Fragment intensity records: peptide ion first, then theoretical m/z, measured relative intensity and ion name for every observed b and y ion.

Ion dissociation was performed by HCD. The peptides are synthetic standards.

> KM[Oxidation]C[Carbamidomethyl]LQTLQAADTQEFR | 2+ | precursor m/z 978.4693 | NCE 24
322.1874 / 33% "y2+", 680.3362 / 100% "y5+", 795.3632 / 33% "y6+", 866.4003 / 67% "y7+", 937.4374 / 100% "y8+"
1065.4960 / 67% "y9+", 1178.5801 / 67% "y10+", 1276.6024 / 33% "b11+", 1279.6277 / 67% "y11+", 1407.6863 / 33% "y12+"

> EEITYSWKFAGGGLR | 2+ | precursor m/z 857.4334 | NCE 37
175.1190 / 23% "y1+", 259.0925 / 88% "b2+", 288.2030 / 2% "y2+", 345.2245 / 2% "y3+", 372.1765 / 17% "b3+"
402.2459 / 4% "y4+", 403.2376 / 6% "y8++", 459.2674 / 25% "y5+", 473.2242 / 8% "b4+", 530.3045 / 38% "y6+"
539.7933 / 6% "y10++", 621.3250 / 7% "y11++", 671.8488 / 8% "y12++", 677.3729 / 92% "y7+", 728.3908 / 6% "y13++"
805.4679 / 80% "y8+", 991.5472 / 55% "y9+", 1078.5792 / 100% "y10+", 1241.6426 / 48% "y11+", 1342.6902 / 39% "y12+"
1455.7743 / 2% "y13+"

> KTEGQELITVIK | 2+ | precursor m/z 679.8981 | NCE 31
147.1128 / 100% "y1+", 230.1499 / 11% "b2+", 260.1969 / 58% "y2+", 359.1925 / 8% "b3+", 359.2653 / 11% "y3+"
460.3130 / 28% "y4+", 500.7691 / 11% "b9++", 573.3970 / 8% "y5+", 615.8506 / 11% "y11++", 673.3151 / 8% "b6+"
686.4811 / 11% "y6+", 786.3992 / 17% "b7+", 899.4833 / 17% "b8+", 1000.6037 / 19% "y9+", 1099.5994 / 22% "b10+"
1129.6464 / 22% "y10+", 1212.6835 / 17% "b11+", 1230.6940 / 28% "y11+"

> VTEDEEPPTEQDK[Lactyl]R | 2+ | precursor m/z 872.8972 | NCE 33
175.1190 / 19% "y1+", 201.1234 / 10% "b2+", 330.1660 / 2% "b3+", 375.2350 / 20% "y2+", 445.1929 / 6% "b4+"
473.2354 / 3% "y7++", 490.2620 / 2% "y3+", 521.7618 / 35% "y8++", 574.2355 / 3% "b5+", 618.3206 / 6% "y4+"
703.2781 / 2% "b6+", 747.3632 / 3% "y5+", 823.3630 / 3% "y13++", 848.4108 / 5% "y6+", 945.4636 / 18% "y7+"
1042.5164 / 100% "y8+", 1171.5590 / 9% "y9+", 1300.6016 / 4% "y10+"

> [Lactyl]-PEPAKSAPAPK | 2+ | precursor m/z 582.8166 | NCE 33
147.1128 / 24% "y1+", 242.1499 / 8% "y5++", 244.1656 / 95% "y2+", 315.2027 / 8% "y3+", 412.2554 / 38% "y4+"
433.7584 / 100% "y9++", 483.2926 / 13% "y5+", 570.3246 / 44% "y6+", 698.4196 / 16% "y7+", 769.4567 / 9% "y8+"
866.5094 / 29% "y9+"

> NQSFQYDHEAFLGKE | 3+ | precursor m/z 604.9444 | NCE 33
148.0604 / 100% "y1+", 243.1088 / 43% "b2+", 276.1554 / 58% "y2+", 330.1408 / 10% "b3+", 333.1768 / 55% "y3+"
446.2609 / 24% "y4+", 465.7376 / 16% "y8++", 523.2511 / 12% "y9++", 664.3665 / 16% "y6+", 668.8120 / 14% "y11++"
742.3463 / 20% "y12++", 785.8622 / 28% "y13++", 793.4091 / 14% "y7+", 930.4680 / 10% "y8+", 1045.4949 / 10% "y9+"
1208.5582 / 16% "y10+"

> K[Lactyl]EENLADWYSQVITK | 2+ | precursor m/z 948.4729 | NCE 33
147.1128 / 29% "y1+", 248.1605 / 60% "y2+", 330.1660 / 100% "b2+", 361.2445 / 44% "y3+", 459.2086 / 62% "b3+"
460.3130 / 28% "y4+", 573.2515 / 33% "b4+", 588.3715 / 13% "y5+", 675.4036 / 42% "y6+", 686.3356 / 43% "b5+"
757.3727 / 6% "b6+", 838.4669 / 27% "y7+", 872.3996 / 6% "b7+", 1024.5463 / 30% "y8+", 1139.5731 / 31% "y9+"
1210.6102 / 40% "y10+", 1323.6943 / 9% "y11+", 1437.7373 / 5% "y12+", 1566.7799 / 4% "y13+"

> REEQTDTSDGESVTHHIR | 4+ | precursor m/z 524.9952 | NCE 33
175.1190 / 51% "y1+", 272.1297 / 9% "b4++", 281.6641 / 12% "y4++", 286.1510 / 25% "b2+", 288.2030 / 25% "y2+"
322.6536 / 7% "b5++", 332.1879 / 20% "y5++", 381.7221 / 8% "y6++", 413.2022 / 5% "y11+++", 415.1936 / 68% "b3+"
425.2381 / 35% "y7++", 425.2619 / 54% "y3+", 430.6909 / 21% "b7++", 489.7594 / 6% "y8++", 518.2701 / 99% "y9++"
543.2521 / 98% "b4+", 562.3209 / 52% "y4+", 575.7836 / 91% "y10++", 619.2996 / 100% "y11++", 644.2998 / 37% "b5+"
663.3685 / 95% "y5+", 669.8235 / 48% "y12++", 727.3369 / 19% "y13++", 759.3268 / 88% "b6+", 762.4370 / 23% "y6+"
777.8608 / 7% "y14++", 849.4689 / 45% "y7+", 860.3745 / 12% "b7+", 978.5115 / 6% "y8+", 1035.5330 / 15% "y9+"
1150.5599 / 14% "y10+", 1237.5920 / 6% "y11+"

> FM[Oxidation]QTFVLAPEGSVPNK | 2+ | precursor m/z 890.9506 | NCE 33
147.1128 / 6% "y1+", 261.1557 / 9% "y2+", 295.1111 / 32% "b2+", 358.2085 / 100% "y3+", 414.2165 / 1% "y8++"
423.1697 / 15% "b3+", 457.2769 / 10% "y4+", 524.2173 / 9% "b4+", 544.3090 / 4% "y5+", 601.3304 / 14% "y6+"
629.3455 / 2% "y12++", 671.2858 / 4% "b5+", 730.3730 / 2% "y7+", 770.3542 / 4% "b6+", 827.4258 / 66% "y8+"
883.4382 / 2% "b7+", 898.4629 / 38% "y9+", 954.4753 / 1% "b8+", 1011.5469 / 29% "y10+", 1110.6154 / 20% "y11+"
1257.6837 / 13% "y12+", 1358.7314 / 10% "y13+", 1486.7900 / 4% "y14+"